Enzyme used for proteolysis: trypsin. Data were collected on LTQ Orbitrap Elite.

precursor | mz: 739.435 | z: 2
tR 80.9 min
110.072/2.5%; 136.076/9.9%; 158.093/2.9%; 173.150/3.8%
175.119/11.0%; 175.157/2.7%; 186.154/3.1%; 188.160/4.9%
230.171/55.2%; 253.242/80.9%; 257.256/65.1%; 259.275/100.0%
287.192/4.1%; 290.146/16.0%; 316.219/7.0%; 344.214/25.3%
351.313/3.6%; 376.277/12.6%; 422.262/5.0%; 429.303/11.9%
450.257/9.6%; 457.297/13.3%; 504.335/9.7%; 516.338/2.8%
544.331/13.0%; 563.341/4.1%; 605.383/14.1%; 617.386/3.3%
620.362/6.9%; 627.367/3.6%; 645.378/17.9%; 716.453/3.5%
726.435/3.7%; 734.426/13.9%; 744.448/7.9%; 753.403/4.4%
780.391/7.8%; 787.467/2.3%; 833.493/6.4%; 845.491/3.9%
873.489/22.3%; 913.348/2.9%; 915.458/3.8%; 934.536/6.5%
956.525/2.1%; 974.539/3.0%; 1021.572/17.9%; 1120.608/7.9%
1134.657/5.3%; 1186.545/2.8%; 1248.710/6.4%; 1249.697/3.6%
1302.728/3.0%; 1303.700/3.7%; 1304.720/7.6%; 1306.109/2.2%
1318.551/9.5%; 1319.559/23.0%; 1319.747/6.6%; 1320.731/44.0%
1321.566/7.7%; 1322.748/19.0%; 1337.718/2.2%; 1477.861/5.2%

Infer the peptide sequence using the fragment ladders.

Given a precursor m/z of 739.435 and a charge of 2+, the neutral mass equals 1476.855 Da.

y series (read from the C-terminus; start 19.018, water plus a proton):
y1 376.277: +357.259 = K(+229.16)
y2 504.335: +128.058 = Q
y3 605.383: +101.048 = T
y4 734.426: +129.043 = E
y5 833.493: +99.067 = V
y6 934.536: +101.043 = T
y7 1021.572: +87.036 = S
y8 1134.657: +113.085 = L/I
Gap between the last y ion and the whole peptide (MH+): 343.21 = N with the terminal +229.16

b ladder as read from the N-terminus, with a proton (1.007) as the base:
b1 344.214: +343.207 = N with the terminal +229.16
b2 457.297: +113.083 = L/I
b3 544.331: +87.034 = S
b4 645.378: +101.047 = T
b5 744.448: +99.070 = V
b6 873.489: +129.041 = E
b7 974.539: +101.050 = T
MH+ minus water minus the last b ion: 485.31 = a mass that would fit K(+229.16) + Q

Peptide: (tmt)-NLSTVETQK(tmt) | calculated mass: 1476.855 Da. The mass differences alone cannot distinguish L from I.

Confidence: 0.99
Peak assignments: intact tag 230.171, b1 344.214, b6 873.489, b4 645.378, y7 1021.572, y3 605.383, y4 734.426, b2 457.297, b3 544.331, y1 376.277, a2 429.303, y2 504.335, b5 744.448, a1 316.219, y6 934.536, y5 833.493, y8 1134.657, parent 1477.861, a6 845.491, b5-18 726.435, b4-18 627.367, a5 716.453, a4 617.386, b7 974.539, a3 516.338, b7-18 956.525